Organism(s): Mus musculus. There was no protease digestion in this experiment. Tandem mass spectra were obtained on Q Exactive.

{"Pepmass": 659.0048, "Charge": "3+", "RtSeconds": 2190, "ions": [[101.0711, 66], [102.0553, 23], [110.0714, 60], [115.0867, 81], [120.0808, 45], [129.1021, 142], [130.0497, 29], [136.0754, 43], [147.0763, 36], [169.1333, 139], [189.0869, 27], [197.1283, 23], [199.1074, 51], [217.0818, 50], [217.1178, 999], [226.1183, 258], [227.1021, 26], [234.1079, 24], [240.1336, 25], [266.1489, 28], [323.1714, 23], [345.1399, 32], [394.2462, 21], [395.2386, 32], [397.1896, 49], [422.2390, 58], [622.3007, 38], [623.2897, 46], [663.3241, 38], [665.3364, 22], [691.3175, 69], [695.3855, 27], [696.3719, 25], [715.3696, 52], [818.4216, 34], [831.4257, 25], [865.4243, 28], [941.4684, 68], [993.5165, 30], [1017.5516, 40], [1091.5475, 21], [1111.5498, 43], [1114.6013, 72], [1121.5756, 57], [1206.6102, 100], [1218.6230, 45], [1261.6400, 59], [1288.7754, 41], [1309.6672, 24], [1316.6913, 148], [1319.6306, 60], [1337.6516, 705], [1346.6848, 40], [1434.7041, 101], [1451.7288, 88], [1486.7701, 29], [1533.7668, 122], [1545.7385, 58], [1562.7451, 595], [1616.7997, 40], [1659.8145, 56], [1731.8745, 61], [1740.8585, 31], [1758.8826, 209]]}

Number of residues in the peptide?
Residue count: 19.

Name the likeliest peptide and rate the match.
SEQKGGKPEPPAMPQPVPT - very high, 99%

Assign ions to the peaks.
217.1178 is y2+ | 217.0818 is b2+ | 345.1399 is b3+ | 715.3696 is b7+ | 941.4684 is b9+ | 1206.6102 is b12+ | 1337.6516 is b13+ | 1434.7041 is b14+ | 1659.8145 is b16+ | 1758.8826 is b17+ | 102.0553 is y1-H2O+ | 199.1074 is y2-H2O+ | 1319.6306 is b13-H2O+ | 1545.7385 is b15-NH3+ | 1740.8585 is b17-H2O+ | 189.0869 is a2+ | 169.1333 is PV-CO internal | 197.1283 is PV internal | 226.1183 is PQ internal | 227.1021 is PE internal | 266.1489 is PPA internal | 323.1714 is PQP internal | 397.1896 is PPAM internal | 422.2390 is PQPV internal | 622.3007 is PPAMPQ internal | 623.2897 is PEPPAM internal | 101.0711 is Q immonium

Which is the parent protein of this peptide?
Small ribosomal subunit protein uS3 (Rps3, P62908), residues 224 to 242.

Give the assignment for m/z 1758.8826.
m/z 1758.8826 is identified as b17+, representing the first 17 residues (SEQKGGKPEPPAMPQPV), charge 1+.

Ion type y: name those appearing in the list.
y2.

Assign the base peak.
mz=217.1178; ion=y2+; description=the last 2 residues (PT), charge 1+